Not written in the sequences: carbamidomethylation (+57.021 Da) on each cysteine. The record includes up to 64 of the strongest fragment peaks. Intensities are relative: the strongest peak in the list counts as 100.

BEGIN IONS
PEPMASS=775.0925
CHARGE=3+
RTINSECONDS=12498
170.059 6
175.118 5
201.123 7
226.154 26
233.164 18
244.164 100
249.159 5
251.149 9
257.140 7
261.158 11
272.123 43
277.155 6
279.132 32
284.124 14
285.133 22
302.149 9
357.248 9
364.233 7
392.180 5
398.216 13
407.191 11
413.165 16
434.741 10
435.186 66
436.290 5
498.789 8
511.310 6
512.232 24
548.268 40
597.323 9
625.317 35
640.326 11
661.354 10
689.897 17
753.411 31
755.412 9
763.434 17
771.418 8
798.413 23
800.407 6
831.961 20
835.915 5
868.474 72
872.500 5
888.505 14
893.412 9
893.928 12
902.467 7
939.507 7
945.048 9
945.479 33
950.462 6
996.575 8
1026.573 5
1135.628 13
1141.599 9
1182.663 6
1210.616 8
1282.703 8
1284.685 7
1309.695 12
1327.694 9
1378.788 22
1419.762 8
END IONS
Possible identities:
1. [+43.0058]-DLYLIHFPVSVKPGEEVIPK [near certain]
Modified residues: carbamylation on the N-terminus | Error: -2.9 ppm | Cleavages seen: 12 of 19 | Precursor neutral mass: 2322.256 Da
Marked peaks: y2-18 = 226.154 | y2 = 244.164 | int LY-28 = 249.159 | int IH = 251.149 | int HF-28 = 257.140 | b2 = 272.123 | int LY = 277.155 | int PGE = 284.124 | int HF = 285.133 | y3 = 357.248 | int LIH = 364.233 | int IHF = 398.216 | a3 = 407.191 | int PGEE = 413.165 | y8^2 = 434.741 | b3 = 435.186 | y9^2 = 498.789 | int PGEEV = 512.232 | b4 = 548.268 | int PGEEVI = 625.317 | b5 = 661.354 | y13^2 = 689.897 | y7-18 = 753.411 | y14^2 = 763.434 | y7 = 771.418 | b6 = 798.413 | y15^2 = 831.961 | y8 = 868.474 | y16^2 = 888.505 | y17^2 = 945.048 | b7 = 945.479 | y9 = 996.575 | y18^2 = 1026.573 | b9 = 1141.599 | y11 = 1182.663 | b10-18 = 1210.616 | b11-18 = 1309.695 | b11 = 1327.694 | y13 = 1378.788

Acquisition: The biological material was derived from Homo sapiens. Tandem mass spectra were obtained by HCD.